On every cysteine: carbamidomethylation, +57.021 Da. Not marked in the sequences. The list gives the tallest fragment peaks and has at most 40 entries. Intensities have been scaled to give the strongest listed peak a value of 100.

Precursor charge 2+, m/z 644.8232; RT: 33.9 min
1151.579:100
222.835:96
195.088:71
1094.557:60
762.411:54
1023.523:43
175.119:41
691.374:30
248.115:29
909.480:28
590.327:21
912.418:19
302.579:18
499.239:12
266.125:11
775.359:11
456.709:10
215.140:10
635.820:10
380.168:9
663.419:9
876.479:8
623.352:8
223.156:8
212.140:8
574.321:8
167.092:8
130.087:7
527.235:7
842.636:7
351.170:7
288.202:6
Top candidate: HGANFATGGSTIR
Reliability: 99%
Mods: none; Elemental formula: C54H85N19O18; Calculated monoisotopic mass: 1287.6320 Da; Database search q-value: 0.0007; Source protein: GDSL esterase/lipase At5g14450 family (KK1_002852, A0A151SPB5)
Labelled peaks:
175.119,y1
288.202,y2
590.327,y6
691.374,y7
762.411,y8
909.480,y9
1023.523,y10
1094.557,y11
1151.579,y12
195.088,b2
266.125,b3
380.168,b4
527.235,b5
248.115,b3-H2O
167.092,a2
499.239,a5
635.820,prec-H2O++
215.140,int TI

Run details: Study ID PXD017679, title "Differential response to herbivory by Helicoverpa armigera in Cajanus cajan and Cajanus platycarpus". The sample was taken from Cajanus cajan. Leaf protein extraction, FASP digestion with trypsin, C18 stage-tip cleanup, LC-MS/MS on Q Exactive HF. Sample details: material: leaf. Digestion was done with trypsin. The instrument in this experiment was Q Exactive HF.